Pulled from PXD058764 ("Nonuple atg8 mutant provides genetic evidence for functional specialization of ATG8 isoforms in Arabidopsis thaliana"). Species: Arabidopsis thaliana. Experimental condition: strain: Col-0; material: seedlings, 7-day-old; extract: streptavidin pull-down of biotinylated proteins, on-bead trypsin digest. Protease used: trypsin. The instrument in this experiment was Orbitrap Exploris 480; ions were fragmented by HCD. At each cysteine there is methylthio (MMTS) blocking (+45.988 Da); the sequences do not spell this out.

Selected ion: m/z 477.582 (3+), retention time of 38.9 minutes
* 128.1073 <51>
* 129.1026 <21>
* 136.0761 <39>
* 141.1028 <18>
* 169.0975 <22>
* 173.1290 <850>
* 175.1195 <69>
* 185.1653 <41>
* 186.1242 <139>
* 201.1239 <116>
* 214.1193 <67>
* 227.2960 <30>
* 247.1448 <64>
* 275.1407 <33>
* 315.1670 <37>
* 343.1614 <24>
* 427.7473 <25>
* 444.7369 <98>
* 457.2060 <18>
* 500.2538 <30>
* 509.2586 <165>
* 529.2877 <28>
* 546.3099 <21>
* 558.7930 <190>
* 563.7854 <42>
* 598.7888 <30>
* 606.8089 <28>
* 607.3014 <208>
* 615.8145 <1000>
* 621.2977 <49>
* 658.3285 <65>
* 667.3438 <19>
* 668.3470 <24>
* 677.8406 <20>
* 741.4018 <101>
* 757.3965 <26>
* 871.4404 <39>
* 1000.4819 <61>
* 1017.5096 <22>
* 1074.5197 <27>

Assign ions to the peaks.
175.1195	y1
546.3099	y4
444.7369	y7(2+)
1017.5096	y8
509.2586	y8(2+)
558.7930	y9(2+)
615.8145	y10(2+)
201.1239	b2
315.1670	b3
529.2877	y4-NH3
658.3285	y5-NH3
757.3965	y6-NH3
871.4404	y7-NH3
1000.4819	y8-NH3
500.2538	y8-H2O(2+)
606.8089	y10-H2O(2+)
607.3014	y10-NH3(2+)
173.1290	a2
186.1242	int NV-CO
214.1193	int NV
343.1614	int NVE
457.2060	int NVEN

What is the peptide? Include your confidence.
SINVENVETNRR (99%)

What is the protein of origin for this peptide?
Fructose-bisphosphate aldolase 8, cytosolic (FBA8, Q9LF98), residues 42 to 53; it is shared, with other genes numbering 2.